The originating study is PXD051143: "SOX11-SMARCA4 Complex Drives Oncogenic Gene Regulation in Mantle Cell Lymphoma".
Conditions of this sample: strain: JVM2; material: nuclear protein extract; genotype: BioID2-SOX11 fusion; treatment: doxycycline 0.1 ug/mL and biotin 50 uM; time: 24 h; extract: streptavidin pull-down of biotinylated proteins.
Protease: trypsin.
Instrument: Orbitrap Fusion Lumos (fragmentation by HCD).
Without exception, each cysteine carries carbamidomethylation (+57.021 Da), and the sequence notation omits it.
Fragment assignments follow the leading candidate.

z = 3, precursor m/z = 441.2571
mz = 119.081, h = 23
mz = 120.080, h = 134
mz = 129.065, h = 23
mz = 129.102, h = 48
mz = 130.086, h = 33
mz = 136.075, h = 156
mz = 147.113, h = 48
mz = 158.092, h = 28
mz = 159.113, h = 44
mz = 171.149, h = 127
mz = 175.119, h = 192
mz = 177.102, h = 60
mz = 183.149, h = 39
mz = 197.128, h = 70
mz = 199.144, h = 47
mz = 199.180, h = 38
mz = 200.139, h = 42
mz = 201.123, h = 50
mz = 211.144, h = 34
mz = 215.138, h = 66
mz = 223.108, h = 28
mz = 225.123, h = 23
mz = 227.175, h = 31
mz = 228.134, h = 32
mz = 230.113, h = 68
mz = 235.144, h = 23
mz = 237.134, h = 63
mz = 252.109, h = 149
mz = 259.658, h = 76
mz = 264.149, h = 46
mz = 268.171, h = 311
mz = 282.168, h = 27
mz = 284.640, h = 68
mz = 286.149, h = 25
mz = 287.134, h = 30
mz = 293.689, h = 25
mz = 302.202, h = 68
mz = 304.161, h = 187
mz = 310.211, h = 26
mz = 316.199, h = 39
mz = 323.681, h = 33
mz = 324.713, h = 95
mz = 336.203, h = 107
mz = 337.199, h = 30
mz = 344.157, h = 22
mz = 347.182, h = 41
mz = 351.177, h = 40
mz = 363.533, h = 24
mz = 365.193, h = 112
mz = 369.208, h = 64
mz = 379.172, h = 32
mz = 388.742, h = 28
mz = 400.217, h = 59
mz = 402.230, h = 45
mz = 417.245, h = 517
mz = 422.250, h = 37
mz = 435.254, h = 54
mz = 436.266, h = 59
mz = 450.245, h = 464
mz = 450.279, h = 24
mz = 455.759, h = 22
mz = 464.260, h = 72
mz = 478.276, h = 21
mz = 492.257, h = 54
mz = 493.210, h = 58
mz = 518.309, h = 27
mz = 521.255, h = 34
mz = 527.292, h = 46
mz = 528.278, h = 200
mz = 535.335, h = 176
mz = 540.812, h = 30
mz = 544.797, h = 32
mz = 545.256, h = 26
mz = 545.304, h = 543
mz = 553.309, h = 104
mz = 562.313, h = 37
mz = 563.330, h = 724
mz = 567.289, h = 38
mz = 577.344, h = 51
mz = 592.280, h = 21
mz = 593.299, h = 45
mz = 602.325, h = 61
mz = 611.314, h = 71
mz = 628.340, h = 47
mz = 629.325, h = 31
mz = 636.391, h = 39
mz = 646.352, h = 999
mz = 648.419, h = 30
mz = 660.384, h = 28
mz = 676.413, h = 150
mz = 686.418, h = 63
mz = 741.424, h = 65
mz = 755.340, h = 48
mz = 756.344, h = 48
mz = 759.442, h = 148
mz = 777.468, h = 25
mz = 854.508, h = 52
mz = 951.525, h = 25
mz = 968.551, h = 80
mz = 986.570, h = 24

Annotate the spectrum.
158.092 y1-NH3, 171.149 a2, 175.119 y1, 197.128 int. LT-H2O, 199.144 b2, 199.180 int. IL-CO, 200.139 int. NI-CO, 215.138 int. LT, 227.175 int. IL, 228.134 int. NI, 230.113 int. TQ, 237.134 int. VH, 252.109 int. HN, 264.149 y4-H2O++, 282.168 b5++, 286.149 y2-H2O, 287.134 y2-NH3, 304.161 y2, 323.681 y5++, 336.203 b3, 351.177 int. VHN, 365.193 int. HNI, 400.217 y3-NH3, 417.245 y3, 422.250 a4, 435.254 parent-H2O+++, 450.245 b4, 464.260 int. VHNI, 478.276 int. HNIL, 527.292 y4-H2O, 528.278 y4-NH3, 535.335 a5, 545.304 y4, 553.309 y9-H2O++, 562.313 y9++, 563.330 b5, 628.340 y5-H2O, 629.325 y5-NH3, 646.352 y5, 648.419 a6, 676.413 b6, 741.424 y6-H2O, 759.442 y6, 777.468 b7, 854.508 y7-H2O, 968.551 y8-H2O, 986.570 y8

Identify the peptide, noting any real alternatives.
VVHNILTQLER
Match confidence: 99%

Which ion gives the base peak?
The peak at m/z 646.352 is the ion y5, which here means the last 5 residues (TQLER), charge 1+.